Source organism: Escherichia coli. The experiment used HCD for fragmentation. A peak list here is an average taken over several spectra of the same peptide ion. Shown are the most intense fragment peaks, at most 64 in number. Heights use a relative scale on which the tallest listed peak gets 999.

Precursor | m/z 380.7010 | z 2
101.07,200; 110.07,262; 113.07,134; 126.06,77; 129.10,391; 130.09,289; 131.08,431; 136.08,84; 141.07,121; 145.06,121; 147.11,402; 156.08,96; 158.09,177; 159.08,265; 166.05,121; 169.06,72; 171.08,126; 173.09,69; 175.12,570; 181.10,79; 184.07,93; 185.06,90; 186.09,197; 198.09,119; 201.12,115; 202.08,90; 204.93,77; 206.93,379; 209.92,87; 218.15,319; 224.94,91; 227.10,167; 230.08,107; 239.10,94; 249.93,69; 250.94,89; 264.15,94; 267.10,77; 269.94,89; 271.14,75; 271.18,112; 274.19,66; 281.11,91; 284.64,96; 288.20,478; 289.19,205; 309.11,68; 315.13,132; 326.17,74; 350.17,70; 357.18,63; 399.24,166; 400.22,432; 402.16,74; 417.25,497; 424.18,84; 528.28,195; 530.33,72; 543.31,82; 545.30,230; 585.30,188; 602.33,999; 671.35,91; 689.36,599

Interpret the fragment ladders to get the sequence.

The neutral mass of the precursor (m/z 380.7010, 2+) is 759.387 Da.

y ladder as read from the C-terminus, with water plus a proton (19.018) as the base:
y1 175.12: +156.10 = R
y2 288.20: +113.08 = L/I
y3 417.25: +129.05 = E
y4 545.30: +128.05 = Q
y5 602.33: +57.03 = G
y6 689.36: +87.03 = S
The last y ion falls 71.03 short of MH+, which corresponds to A

The peptide comes out as ASGQEIR, calculated mass 759.388 Da. Telling L from I takes more than these masses.

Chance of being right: 0.99
Interpreted peaks:
Imm-Q	101.07
a(2)+	131.08
b(2)-H2O+	141.07
SG internal	145.06
y(1)-NH3+	158.09
b(2)+	159.08
y(1)+	175.12
GQ internal	186.09
b(3)-H2O+	198.09
y(4)-H2O++	264.15
y(2)-NH3+	271.18
y(2)+	288.20
GQE internal	315.13
y(3)-H2O+	399.24
y(3)-NH3+	400.22
SGQE internal	402.16
y(3)+	417.25
y(4)-NH3+	528.28
y(4)+	545.30
y(5)-NH3+	585.30
y(5)+	602.33
y(6)-H2O+	671.35
y(6)+	689.36